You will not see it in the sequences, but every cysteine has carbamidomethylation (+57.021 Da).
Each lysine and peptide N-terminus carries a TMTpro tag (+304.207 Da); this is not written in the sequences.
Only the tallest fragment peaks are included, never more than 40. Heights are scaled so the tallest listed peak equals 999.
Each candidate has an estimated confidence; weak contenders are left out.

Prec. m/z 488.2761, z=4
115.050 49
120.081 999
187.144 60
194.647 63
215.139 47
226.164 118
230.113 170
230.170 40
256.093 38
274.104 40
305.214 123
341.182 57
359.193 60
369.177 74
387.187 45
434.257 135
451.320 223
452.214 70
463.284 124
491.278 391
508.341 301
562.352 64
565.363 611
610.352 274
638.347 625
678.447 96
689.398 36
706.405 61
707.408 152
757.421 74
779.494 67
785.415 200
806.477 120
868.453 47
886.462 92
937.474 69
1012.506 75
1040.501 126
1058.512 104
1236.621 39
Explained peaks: 115.050 (internal GG) | 120.081 (F immonium) | 187.144 (internal LT-CO) | 215.139 (internal LT) | 226.164 (y1++) | 256.093 (internal TN(deam)G-H2O) | 274.104 (internal TN(deam)G) | 305.214 (whole tag) | 387.187 (internal TN(deam)GL) | 434.257 (b1) | 451.320 (y1) | 463.284 (a2) | 491.278 (b2) | 508.341 (y2) | 565.363 (y3) | 610.352 (a3) | 638.347 (b3) | 678.447 (y4) | 757.421 (a4) | 779.494 (y5) | 785.415 (b4) | 868.453 (b5-H2O) | 886.462 (b5) | 1040.501 (b7-H2O) | 1058.512 (b7)
Leading candidate: EGFFTN(deam)GLTLGGK
Reliability: fairly high, 95%
PTMs: deamidation on N6 | Elemental formula: C77[13C]14H142N16[15N]4O26 | From protein: Profilin-2 (Pfn2, Q9EPC6) | Protein positions: 57-69

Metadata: The material is from Rattus norvegicus. The sample: material: hippocampus; time: aged (70 weeks old at start); tmt mix: ethanol gavage and water gavage rats; fraction: 8. Peptides were generated by digestion with trypsin. The data come from Q Exactive HF.